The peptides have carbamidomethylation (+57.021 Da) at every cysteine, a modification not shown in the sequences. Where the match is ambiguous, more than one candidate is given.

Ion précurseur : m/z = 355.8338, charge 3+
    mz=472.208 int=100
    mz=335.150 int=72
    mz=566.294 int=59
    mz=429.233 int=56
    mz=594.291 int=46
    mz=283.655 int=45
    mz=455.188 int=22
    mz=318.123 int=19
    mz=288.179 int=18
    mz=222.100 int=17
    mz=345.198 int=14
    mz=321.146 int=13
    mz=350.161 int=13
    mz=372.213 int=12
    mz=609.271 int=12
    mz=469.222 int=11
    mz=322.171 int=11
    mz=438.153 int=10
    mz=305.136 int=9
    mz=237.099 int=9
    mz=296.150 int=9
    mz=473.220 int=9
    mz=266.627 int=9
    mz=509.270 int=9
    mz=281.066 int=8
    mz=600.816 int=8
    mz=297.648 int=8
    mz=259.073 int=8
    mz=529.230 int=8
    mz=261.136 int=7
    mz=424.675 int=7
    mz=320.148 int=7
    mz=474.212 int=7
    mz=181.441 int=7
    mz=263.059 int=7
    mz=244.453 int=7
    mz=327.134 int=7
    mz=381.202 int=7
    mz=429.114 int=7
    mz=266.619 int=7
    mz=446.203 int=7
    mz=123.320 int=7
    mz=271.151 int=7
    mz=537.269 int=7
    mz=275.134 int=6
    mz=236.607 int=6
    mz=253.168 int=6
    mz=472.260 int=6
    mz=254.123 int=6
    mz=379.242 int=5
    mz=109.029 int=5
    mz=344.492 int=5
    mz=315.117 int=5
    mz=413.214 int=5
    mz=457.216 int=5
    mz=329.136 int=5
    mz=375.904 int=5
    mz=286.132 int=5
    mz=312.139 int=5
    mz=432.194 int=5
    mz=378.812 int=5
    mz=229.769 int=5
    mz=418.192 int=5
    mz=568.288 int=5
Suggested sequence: none found
Observed mass: 1064.480 Da

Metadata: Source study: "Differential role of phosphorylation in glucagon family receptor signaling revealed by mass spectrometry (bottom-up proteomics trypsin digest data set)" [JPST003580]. Sample source (organism): Homo sapiens. Conditions of this sample: strain: FreeStyle 293-F; material: cells; treatment: GIP (1-42); dose: 1 µM; time: 10 min. Enzyme used for proteolysis: trypsin.